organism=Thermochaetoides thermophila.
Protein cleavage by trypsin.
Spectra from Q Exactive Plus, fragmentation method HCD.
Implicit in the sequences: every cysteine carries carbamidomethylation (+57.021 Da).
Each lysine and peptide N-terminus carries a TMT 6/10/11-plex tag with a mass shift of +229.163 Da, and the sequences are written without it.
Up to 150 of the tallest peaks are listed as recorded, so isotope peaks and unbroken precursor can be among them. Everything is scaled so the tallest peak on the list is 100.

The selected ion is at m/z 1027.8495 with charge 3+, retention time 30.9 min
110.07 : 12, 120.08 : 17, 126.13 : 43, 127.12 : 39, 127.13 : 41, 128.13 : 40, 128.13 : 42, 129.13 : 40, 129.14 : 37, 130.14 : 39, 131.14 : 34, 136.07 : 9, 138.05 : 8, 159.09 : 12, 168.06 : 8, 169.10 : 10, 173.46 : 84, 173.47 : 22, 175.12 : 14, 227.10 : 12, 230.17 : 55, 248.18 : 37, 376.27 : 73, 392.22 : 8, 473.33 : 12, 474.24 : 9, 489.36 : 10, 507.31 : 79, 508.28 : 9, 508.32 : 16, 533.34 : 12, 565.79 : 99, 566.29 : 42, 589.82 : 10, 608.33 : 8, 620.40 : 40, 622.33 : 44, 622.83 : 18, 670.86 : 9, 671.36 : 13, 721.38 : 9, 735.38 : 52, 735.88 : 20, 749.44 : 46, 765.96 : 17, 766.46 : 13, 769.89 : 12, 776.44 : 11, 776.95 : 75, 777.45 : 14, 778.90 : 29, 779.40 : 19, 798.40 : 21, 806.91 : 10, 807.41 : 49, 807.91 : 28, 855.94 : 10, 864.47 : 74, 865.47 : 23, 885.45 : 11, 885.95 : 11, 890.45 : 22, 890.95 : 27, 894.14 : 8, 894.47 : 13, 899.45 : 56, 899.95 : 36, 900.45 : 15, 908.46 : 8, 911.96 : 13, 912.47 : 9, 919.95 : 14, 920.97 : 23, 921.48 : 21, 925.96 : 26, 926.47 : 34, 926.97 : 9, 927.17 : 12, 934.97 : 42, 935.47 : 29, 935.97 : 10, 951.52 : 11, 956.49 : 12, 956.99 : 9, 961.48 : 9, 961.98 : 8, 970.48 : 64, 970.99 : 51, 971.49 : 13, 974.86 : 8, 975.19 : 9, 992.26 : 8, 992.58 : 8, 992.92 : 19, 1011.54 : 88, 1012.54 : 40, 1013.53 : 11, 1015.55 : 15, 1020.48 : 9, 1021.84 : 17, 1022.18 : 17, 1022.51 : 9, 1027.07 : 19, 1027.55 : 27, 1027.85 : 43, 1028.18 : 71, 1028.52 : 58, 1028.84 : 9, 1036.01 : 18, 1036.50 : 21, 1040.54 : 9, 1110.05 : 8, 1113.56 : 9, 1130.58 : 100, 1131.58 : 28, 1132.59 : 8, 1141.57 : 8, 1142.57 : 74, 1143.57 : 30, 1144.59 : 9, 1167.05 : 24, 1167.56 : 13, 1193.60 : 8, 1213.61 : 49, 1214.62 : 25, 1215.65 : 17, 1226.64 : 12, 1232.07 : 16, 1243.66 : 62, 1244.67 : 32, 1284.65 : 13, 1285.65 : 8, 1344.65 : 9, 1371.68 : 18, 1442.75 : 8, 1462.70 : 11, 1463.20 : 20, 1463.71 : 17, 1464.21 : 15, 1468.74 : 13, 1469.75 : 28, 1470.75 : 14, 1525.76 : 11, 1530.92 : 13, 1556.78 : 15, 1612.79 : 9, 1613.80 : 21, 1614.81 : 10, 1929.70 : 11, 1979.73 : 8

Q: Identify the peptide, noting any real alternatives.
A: FRPQQEDLPESGPSAAMFDEIMK
P(correct): 0.99

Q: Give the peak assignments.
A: 120.08 (immonium F), 126.13 (tag reporter), 127.12 (tag reporter), 127.13 (tag reporter), 128.13 (tag reporter), 128.13 (tag reporter), 129.13 (tag reporter), 129.14 (tag reporter), 130.14 (tag reporter), 131.14 (tag reporter), 227.10 (PE internal), 230.17 (cleaved tag), 376.27 (y1), 507.31 (y2), 508.28 (b6^2), 508.32 (y2+i), 533.34 (b2), 565.79 (b7^2), 566.29 (b7^2+i), 620.40 (y3), 622.33 (b8^2), 622.83 (b8^2+i), 670.86 (b9^2), 671.36 (b9^2+i), 735.38 (b10^2), 735.88 (b10^2+i), 749.44 (y4), 769.89 (b11-18^2), 778.90 (b11^2), 779.40 (b11^2+i), 798.40 (b12-18^2), 807.41 (b12^2), 807.91 (b12^2+i), 855.94 (b13^2), 864.47 (y5), 865.47 (y5+i), 890.45 (b14-18^2), 890.95 (b14-18^2+i), 899.45 (b14^2), 899.95 (b14^2+i), 900.45 (b14^2+2i), 919.95 (y15^2), 925.96 (b15-18^2), 926.47 (b15-18^2+i), 926.97 (b15-18^2+2i), 934.97 (b15^2), 935.47 (b15^2+i), 935.97 (b15^2+2i), 961.48 (b16-18^2), 961.98 (b16-18^2+i), 970.48 (b16^2), 970.99 (b16^2+i), 971.49 (b16^2+2i), 1011.54 (y6), 1012.54 (y6+i), 1013.53 (y6+2i), 1015.55 (b6), 1021.84 (p-18^3), 1022.18 (p-18^3+i), 1022.51 (p-18^3+2i), 1027.85 (p^3), 1028.18 (p^3+i), 1028.52 (p^3+2i), 1036.01 (b17^2), 1036.50 (b17^2+i), 1113.56 (b7-17), 1130.58 (b7), 1131.58 (b7+i), 1132.59 (b7+2i), 1142.57 (y7), 1143.57 (y7+i), 1167.05 (b19^2), 1167.56 (b19^2+i), 1213.61 (y8), 1214.62 (y8+i), 1226.64 (b8-17), 1243.66 (b8), 1244.67 (b8+i), 1284.65 (y9), 1285.65 (y9+i), 1371.68 (y10), 1468.74 (y11), 1469.75 (b10), 1470.75 (b10+i), 1525.76 (y12), 1556.78 (b11), 1612.79 (y13), 1613.80 (b12), 1614.81 (b12+i)